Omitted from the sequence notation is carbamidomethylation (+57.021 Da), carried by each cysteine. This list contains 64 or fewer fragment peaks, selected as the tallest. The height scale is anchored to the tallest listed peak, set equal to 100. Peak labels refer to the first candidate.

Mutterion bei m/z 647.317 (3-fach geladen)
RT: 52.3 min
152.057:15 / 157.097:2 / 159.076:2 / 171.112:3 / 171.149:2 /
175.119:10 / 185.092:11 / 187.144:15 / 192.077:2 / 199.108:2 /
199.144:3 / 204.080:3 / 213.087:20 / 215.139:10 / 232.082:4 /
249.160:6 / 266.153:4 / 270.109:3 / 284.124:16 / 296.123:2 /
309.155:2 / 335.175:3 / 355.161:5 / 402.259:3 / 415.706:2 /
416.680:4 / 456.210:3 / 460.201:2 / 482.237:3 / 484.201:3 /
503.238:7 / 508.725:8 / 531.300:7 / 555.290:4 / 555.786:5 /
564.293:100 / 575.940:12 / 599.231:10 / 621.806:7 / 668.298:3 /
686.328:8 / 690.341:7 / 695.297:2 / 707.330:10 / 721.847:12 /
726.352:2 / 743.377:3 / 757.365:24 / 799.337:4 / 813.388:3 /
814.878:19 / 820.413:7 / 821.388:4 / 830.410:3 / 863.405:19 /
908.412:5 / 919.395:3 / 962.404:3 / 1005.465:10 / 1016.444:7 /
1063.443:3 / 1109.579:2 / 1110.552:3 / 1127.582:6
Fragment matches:
157.097,internal SP-CO
171.112,internal TP-CO
175.119,y1
185.092,internal SP
187.144,a2
199.108,internal TP
213.087,internal PD
215.139,b2
266.153,y4++
284.124,internal PDA
355.161,internal PDAA
402.259,y3
415.706,y7++
484.201,internal PDAAE
531.300,y4
555.290,y10-H2O++
555.786,y10-NH3++
564.293,y10++
575.940,y16+++
599.231,internal PDAAED
621.806,y11++
686.328,y12++
721.847,y13++
726.352,y6-NH3
743.377,y6
757.365,y14++
813.388,y7-NH3
814.878,y15++
830.410,y7
863.405,y16++
1109.579,y10-H2O
1127.582,y10
Candidate sequences:
  ITPDAAEDPTVSPDERAR - 99%
Modified residues: none | Explained intensity: 71% | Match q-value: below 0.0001 | Protein match: DNA polymerase III subunit gamma/tau (dnaX, Q5LML3) | Organism: Ruegeria pomeroyi | Order taken from the database: I1-T2, P9-V11, P13-D14, R16-A17

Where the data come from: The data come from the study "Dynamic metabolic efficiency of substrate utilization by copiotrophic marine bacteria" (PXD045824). Species listed for the study: Alteromonas macleodii and Ruegeria pomeroyi DSS-3. Recorded for this sample: strain: DSS-3; material: cells; medium: glucose + acetate. Enzyme used for proteolysis: trypsin. The mass spectrometer used for acquisition was Orbitrap Fusion.